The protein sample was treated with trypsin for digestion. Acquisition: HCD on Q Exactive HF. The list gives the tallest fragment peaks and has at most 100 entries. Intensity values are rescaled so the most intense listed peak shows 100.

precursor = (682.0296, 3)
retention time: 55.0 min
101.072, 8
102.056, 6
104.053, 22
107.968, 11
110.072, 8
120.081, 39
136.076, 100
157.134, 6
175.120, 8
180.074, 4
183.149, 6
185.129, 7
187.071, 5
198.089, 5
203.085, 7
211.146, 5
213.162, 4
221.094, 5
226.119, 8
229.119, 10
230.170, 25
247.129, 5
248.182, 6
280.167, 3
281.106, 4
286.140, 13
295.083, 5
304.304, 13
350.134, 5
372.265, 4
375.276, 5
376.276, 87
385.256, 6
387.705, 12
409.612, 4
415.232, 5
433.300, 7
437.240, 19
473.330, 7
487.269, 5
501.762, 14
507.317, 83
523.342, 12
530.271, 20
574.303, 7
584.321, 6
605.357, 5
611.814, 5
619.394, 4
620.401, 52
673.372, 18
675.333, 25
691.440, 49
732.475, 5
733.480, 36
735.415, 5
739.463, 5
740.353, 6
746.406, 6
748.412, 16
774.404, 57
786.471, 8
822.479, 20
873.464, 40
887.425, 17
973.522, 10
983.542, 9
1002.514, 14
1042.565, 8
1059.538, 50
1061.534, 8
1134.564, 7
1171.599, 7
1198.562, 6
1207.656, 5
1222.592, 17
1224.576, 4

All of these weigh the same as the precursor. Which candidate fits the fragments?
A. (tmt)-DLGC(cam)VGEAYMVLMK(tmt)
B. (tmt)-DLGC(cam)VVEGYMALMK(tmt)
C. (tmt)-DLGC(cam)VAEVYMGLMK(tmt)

B, which is (tmt)-DLGC(cam)VVEGYMALMK(tmt). Count the b and y ions that match: 5 for A, 13 for B and 5 for C.

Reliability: very high
Matched peaks:
376.276 → y1
507.317 → y2
620.401 → y3
691.440 → y4
822.479 → y5
1042.565 → y7
1171.599 → y8
675.333 → b4
774.404 → b5
873.464 → b6
1002.514 → b7
1059.538 → b8
1222.592 → b9
746.406 → a5
157.134 → int AL-CO
185.129 → int AL
187.071 → int EG
203.085 → int MA
221.094 → int GY
229.119 → int VE
286.140 → int VEG
350.134 → int EGY
102.056 → E immonium
104.053 → M immonium
136.076 → Y immonium
230.170 → cleaved tag